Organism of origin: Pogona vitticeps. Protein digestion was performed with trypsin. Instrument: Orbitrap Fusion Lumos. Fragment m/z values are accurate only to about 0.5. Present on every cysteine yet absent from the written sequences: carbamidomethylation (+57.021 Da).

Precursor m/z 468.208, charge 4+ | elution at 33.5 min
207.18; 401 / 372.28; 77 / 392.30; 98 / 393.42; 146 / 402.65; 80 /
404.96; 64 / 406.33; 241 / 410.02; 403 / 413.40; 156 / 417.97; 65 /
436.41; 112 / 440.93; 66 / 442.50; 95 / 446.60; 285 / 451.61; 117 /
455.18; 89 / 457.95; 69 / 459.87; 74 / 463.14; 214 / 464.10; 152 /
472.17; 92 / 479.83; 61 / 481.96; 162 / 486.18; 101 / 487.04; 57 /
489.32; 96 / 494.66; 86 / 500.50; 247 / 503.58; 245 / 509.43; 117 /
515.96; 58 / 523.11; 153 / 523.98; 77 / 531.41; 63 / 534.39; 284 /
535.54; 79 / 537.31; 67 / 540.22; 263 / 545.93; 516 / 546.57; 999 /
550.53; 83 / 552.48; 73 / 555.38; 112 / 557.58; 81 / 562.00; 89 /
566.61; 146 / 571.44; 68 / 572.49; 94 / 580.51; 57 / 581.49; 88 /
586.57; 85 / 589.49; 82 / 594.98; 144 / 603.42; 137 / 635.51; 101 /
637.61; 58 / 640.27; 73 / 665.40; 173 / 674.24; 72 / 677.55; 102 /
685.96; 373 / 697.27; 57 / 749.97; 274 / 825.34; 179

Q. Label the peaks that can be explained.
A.
463.14 y3+ +CRK
534.39 y4+ +A
665.40 y5+ +M
825.34 y6+ +C
413.40 y6++
481.96 y7++ +H
555.38 y8++ +F
635.51 y9++ +C
685.96 y10++ +T
749.97 y11++ +K
545.93 y12+++ +H
372.28 b3+ +SFH
603.42 b9++
207.18 a2+
500.50 b4+ or y11+++
535.54 y4+ M+1

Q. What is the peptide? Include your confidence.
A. SFHKTCFHCMACRK, 0.99